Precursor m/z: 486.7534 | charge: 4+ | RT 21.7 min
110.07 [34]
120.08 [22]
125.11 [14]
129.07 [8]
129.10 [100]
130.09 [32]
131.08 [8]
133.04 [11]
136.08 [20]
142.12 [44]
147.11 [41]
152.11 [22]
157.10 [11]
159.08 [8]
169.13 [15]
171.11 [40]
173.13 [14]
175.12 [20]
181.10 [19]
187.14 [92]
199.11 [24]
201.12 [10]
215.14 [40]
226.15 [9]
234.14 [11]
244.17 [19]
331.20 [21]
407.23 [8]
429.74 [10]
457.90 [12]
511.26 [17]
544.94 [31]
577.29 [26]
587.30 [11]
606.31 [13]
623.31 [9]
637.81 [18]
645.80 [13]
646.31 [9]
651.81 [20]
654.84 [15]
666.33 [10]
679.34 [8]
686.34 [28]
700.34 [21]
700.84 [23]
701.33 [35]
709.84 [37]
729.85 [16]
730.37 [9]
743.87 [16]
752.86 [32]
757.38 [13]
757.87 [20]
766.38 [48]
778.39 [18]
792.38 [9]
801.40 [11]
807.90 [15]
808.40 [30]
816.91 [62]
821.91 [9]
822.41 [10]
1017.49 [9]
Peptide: LTPTLSSARPREGSC(+57.02)PSK
Assignment confidence: confident
Modified residues: carbamidomethylation on C15 | Calculated monoisotopic mass: 1942.9895 Da | Error: -2.6 ppm | Intensity explained: 61% | Measured neutral mass: 1942.984 Da
Explained peaks: 129.10 y1-H2O, 130.09 y1-NH3, 131.08 SA-CO internal, 133.04 imm(C(cam)), 147.11 y1, 157.10 y3-H2O^2, 159.08 SA internal, 171.11 TP-CO internal, 173.13 LS-CO internal, 181.10 TP-H2O internal, 187.14 a2, 199.11 TP internal, 201.12 LS internal, 215.14 b2, 234.14 y2, 331.20 y3, 511.26 y14^3, 544.94 y15^3, 577.29 y16^3, 587.30 y10^2, 666.33 y12^2, 700.84 y13-H2O^2, 701.33 y13-NH3^2, 709.84 y13^2, 757.38 y14-H2O^2, 757.87 y14-NH3^2, 766.38 y14^2, 807.90 y15-H2O^2, 808.40 y15-NH3^2, 816.91 y15^2

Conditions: Sample conditions: run type: standard. The experiment used HCD for fragmentation. These are synthetic peptides, not a digest.